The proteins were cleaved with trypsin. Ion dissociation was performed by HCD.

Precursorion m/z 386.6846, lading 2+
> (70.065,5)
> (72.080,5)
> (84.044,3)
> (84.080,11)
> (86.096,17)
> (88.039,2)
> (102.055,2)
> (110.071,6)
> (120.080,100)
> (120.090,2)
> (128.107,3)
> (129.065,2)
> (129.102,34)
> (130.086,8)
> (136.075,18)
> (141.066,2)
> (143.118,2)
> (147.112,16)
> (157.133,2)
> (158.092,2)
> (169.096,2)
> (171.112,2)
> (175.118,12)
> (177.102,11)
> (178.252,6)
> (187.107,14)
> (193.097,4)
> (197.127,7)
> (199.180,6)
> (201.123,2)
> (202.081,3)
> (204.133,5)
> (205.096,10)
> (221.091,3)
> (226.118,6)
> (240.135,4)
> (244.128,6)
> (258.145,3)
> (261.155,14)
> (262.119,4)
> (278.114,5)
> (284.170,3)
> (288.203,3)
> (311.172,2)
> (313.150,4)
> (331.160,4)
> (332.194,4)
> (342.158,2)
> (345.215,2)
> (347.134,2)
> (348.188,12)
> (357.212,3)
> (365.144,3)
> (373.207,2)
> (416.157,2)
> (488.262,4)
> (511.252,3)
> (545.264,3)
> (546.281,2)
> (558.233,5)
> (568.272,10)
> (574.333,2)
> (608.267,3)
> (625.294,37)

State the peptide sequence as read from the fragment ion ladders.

The precursor has m/z 386.6846 and charge 2+, which gives a neutral mass of 771.355 Da.

y series | from C-terminus | start H2O + H+ (19.018):
y1 147.112: +128.094 = K
y2 261.155: +114.043 = N
y3 348.188: +87.033 = S
y4 511.252: +163.064 = Y
y5 568.272: +57.020 = G
y6 625.294: +57.022 = G
Delta mass, final y ion to intact peptide (MH+): 147.07 = F

The b ions, taken from the N-terminus, build up from a proton (1.007):
b2 205.096: +204.089 = a gap (could be F + G, in either order)
b3 262.119: +57.023 = G

Peptide match FGGYSNK; calc. mass 771.355 Da.

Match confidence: 99%
What each peak is: 84.080 = Imm-K-NH3, 120.080 = Imm-F, 129.102 = y1-H2O, 130.086 = y1-NH3, 136.075 = Imm-Y, 147.112 = y1, 177.102 = a2, 193.097 = int GY-CO, 202.081 = int SN, 205.096 = b2, 221.091 = int GY, 244.128 = y2-NH3, 261.155 = y2, 262.119 = b3, 278.114 = int GGY, 313.150 = y6^2+, 331.160 = y3-NH3, 347.134 = int YSN-H2O, 348.188 = y3, 365.144 = int YSN, 511.252 = y4, 568.272 = y5, 608.267 = y6-NH3, 625.294 = y6